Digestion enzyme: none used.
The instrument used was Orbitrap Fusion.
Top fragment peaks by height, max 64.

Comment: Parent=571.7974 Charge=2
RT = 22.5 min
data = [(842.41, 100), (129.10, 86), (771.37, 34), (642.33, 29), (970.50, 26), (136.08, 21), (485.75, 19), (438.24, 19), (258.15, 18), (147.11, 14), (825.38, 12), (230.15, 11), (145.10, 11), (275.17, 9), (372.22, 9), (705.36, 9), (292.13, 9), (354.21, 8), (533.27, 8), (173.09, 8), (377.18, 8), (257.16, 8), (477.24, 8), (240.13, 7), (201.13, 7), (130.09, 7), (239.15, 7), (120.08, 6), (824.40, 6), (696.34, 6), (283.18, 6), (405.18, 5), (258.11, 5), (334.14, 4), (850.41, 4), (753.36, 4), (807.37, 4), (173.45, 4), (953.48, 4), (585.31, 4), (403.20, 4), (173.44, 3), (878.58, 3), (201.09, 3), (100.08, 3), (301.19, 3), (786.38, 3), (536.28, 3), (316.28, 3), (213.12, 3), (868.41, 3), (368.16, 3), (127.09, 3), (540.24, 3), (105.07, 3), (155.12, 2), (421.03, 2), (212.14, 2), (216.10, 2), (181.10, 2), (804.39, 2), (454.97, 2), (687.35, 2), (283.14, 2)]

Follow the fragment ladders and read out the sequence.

The neutral mass of the precursor (m/z 571.7974, 2+) is 1141.580 Da.

For the y series, read from the C-terminus and start from water plus a proton (19.018):
y1 147.11: +128.09 = K
y2 275.17: +128.06 = Q
y3 438.24: +163.07 = Y
y4 585.31: +147.07 = F
y5 642.33: +57.02 = G
y6 771.37: +129.04 = E
y7 842.41: +71.04 = A
y8 970.50: +128.09 = K
Whole peptide (MH+) minus the last y ion: 172.09 = possibly A + T (order not shown)

b series, reading in from the N-terminus, initial value a proton (1.007):
b2 173.09: +172.08 = possibly A + T (order not shown)
b3 301.19: +128.10 = K
b4 372.22: +71.03 = A
b(n) 705.36: +333.14 = possibly F + W (order not shown)
b(n) 868.41: +163.05 = Y
From the final b ion to the full peptide (MH+, water subtracted): 256.17 = possibly K + Q (order not shown)

From these steps alone: {172.08}KAEGFYQK.

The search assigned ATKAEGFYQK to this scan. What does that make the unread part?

AT accounts for the 172.08 gap (calc. 172.085).
Total: 1141.577 Da calculated, 1141.580 Da from the precursor.

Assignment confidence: 0.99
Explained peaks:
120.08 → imm F
129.10 → y(1)-H2O
130.09 → y(1)-NH3
136.08 → imm Y
145.10 → a(2)
147.11 → y(1)
173.09 → b(2)
201.09 → AE internal
212.14 → TK-H2O internal
230.15 → TK internal
257.16 → y(2)-H2O
258.11 → AEG internal
258.15 → y(2)-NH3
275.17 → y(2)
283.18 → b(3)-H2O
292.13 → YQ internal
301.19 → b(3)
334.14 → EGF internal
354.21 → b(4)-H2O
368.16 → GFY internal
372.22 → b(4)
377.18 → y(6)-H2O^2
405.18 → AEGF internal
438.24 → y(3)
477.24 → y(8)-NH3^2
485.75 → y(8)^2
536.28 → y(9)^2
585.31 → y(4)
642.33 → y(5)
687.35 → b(7)-H2O
705.36 → b(7)
753.36 → y(6)-H2O
771.37 → y(6)
824.40 → y(7)-H2O
825.38 → y(7)-NH3
842.41 → y(7)
850.41 → b(8)-H2O
868.41 → b(8)
970.50 → y(8)